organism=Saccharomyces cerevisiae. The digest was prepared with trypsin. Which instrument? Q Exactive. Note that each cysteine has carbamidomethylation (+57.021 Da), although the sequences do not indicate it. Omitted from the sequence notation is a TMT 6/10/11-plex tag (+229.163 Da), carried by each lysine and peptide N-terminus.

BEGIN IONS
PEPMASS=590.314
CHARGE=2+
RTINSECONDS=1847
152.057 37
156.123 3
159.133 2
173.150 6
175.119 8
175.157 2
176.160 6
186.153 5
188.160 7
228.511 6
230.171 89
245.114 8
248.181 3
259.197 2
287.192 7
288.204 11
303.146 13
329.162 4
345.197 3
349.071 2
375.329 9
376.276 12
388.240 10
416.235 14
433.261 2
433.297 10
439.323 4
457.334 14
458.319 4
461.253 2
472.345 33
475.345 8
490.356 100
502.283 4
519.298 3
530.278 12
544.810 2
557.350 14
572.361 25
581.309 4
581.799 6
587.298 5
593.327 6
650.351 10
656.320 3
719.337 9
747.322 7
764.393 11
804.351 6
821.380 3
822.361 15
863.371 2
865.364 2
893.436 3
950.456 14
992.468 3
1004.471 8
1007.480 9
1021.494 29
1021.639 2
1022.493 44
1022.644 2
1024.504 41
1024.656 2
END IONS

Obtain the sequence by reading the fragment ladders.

The precursor is at m/z 590.314, its charge is 2+, and its neutral mass is 1178.613 Da.

From the C-terminus, the y series, with water plus one proton (19.018) as its origin:
y1 376.276: +357.258 = K(+229.16)
y2 433.297: +57.021 = G
y3 593.327: +160.030 = C(+57.02)
y4 650.351: +57.024 = G
y5 764.393: +114.042 = N
y6 893.436: +129.043 = E
From: last y ion; to: whole peptide (MH+); difference: 286.18 = G with the terminal +229.16

In the b series, reading runs from the N-terminus and begins at a proton (1.007):
b1 287.192: +286.185 = G with the terminal +229.16
b2 416.235: +129.043 = E
b3 530.278: +114.043 = N
b4 587.298: +57.020 = G
b6 804.351: +217.053 = a gap consistent with C(+57.02) + G
From the end of the b ladder to the whole peptide (MH+, less water): 357.26 = K(+229.16)

Calculated mass 1178.612 Da; matched peptide GENGCGK.

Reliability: near certain, 99%
Peak labels:
230.171,cleaved tag
259.197,a1
287.192,b1
376.276,y1
388.240,a2
416.235,b2
433.297,y2
502.283,a3
530.278,b3
581.309,parent-H2O++
581.799,parent-NH3++
587.298,b4
593.327,y3
650.351,y4
764.393,y5
804.351,b6
893.436,y6